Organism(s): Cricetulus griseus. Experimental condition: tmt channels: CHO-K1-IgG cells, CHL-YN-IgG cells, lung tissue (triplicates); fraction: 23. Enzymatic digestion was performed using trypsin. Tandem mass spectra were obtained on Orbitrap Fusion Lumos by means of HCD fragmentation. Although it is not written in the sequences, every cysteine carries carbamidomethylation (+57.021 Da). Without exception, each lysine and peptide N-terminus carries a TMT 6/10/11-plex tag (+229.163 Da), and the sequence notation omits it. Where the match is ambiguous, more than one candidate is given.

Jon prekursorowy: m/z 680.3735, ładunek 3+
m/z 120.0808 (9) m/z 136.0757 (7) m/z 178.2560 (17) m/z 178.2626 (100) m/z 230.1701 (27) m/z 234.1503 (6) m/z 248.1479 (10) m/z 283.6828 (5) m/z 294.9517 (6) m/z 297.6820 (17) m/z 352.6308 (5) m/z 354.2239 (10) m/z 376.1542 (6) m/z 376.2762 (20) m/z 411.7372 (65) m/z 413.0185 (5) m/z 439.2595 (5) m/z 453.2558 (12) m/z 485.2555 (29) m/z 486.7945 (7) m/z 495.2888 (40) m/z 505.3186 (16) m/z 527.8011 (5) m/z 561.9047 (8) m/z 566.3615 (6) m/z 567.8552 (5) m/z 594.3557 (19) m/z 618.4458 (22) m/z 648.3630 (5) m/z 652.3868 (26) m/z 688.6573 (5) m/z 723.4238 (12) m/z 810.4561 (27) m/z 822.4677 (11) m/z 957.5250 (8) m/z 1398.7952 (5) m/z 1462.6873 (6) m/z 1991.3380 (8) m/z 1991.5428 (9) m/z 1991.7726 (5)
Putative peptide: QHVLDM[Oxidation]LFSAFEK
Confidence in the match: 99%
Alternative assignments: n/a
Chemical formula: C88[13C]8H149N19[15N]2O25S
Precursor mass error: +1.1 ppm
Matched intensity: 58%
Backbone bonds with an ion: 11 of 12
Protein: General transcription factor IIF subunit 2 (Gtf2f2, G3H834)
Residues: 181-193
Neutral mass: 2038.099 Da
Peak labels:
| m/z | ion |
|---|---|
| 120.08 | imm. F |
| 230.17 | cleaved tag |
| 248.15 | b2^2+ |
| 297.68 | b3^2+ |
| 354.22 | b4^2+ |
| 376.15 | internal-LDM[Oxidation] |
| 376.28 | y1 |
| 411.74 | b5^2+ |
| 485.26 | b6^2+ |
| 495.29 | b2 |
| 505.32 | y2 |
| 566.36 | a3 |
| 594.36 | b3 |
| 652.39 | y3 |
| 723.42 | y4 |
| 810.46 | y5 |
| 822.47 | b5 |
| 957.53 | y6 |